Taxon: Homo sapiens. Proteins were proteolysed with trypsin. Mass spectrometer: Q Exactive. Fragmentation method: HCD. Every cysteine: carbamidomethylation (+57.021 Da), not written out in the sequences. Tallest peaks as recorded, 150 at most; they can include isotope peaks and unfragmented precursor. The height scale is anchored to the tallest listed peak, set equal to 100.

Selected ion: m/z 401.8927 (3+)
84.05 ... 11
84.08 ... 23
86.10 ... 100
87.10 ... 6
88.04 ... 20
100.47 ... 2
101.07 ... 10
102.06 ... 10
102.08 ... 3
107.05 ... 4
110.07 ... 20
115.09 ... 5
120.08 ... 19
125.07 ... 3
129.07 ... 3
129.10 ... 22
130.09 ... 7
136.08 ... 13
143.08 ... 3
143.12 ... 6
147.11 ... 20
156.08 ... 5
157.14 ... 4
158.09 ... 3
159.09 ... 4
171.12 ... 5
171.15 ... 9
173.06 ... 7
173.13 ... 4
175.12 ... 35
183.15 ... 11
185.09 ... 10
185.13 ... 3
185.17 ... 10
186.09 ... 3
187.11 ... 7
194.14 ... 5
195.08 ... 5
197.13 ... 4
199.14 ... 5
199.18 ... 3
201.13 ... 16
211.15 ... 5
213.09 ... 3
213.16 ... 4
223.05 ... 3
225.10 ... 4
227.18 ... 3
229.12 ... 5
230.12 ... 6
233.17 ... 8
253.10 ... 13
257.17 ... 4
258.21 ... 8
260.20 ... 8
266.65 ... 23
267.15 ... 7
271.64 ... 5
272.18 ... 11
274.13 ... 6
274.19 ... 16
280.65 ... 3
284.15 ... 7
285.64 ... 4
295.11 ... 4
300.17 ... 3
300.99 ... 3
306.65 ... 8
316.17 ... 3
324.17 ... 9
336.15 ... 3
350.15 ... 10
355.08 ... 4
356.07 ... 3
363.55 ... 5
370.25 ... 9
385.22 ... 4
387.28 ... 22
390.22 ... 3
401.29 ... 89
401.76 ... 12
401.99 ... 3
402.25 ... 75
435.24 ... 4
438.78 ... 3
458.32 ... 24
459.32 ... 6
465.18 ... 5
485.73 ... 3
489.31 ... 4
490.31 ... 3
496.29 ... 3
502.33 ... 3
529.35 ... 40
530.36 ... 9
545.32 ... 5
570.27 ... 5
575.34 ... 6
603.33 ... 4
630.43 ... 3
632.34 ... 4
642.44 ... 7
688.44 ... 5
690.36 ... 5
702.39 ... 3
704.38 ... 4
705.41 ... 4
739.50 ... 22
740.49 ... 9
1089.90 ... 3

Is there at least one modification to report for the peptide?
No, nothing to report.

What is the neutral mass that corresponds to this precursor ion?
Mass (neutral) 1202.656 Da, computed as (m/z − 1.00728) × 3.

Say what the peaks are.
| m/z | ion |
|---|---|
| 175.12 | y_1 |
| 274.19 | y_2 |
| 387.28 | y_3 |
| 194.14 | y_3^2 |
| 458.32 | y_4 |
| 529.35 | y_5 |
| 642.44 | y_6 |
| 739.50 | y_7 |
| 370.25 | y_7^2 |
| 438.78 | y_8^2 |
| 496.29 | y_9^2 |
| 363.55 | y_10^3 |
| 213.09 | b_2 |
| 465.18 | b_4 |
| 158.09 | y_1-17 |
| 257.17 | y_2-17 |
| 195.08 | b_2-18 |
| 88.04 | a_1 |
| 185.09 | a_2 |
| 350.15 | int. PDH |
| 86.10 | Imm-L/I |
| 110.07 | Imm-H |
| 87.10 | Imm-L/I 13C |
| 459.32 | y_4 13C |
| 530.36 | y_5 13C |

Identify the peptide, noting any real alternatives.
DPDHPLAALVR - confident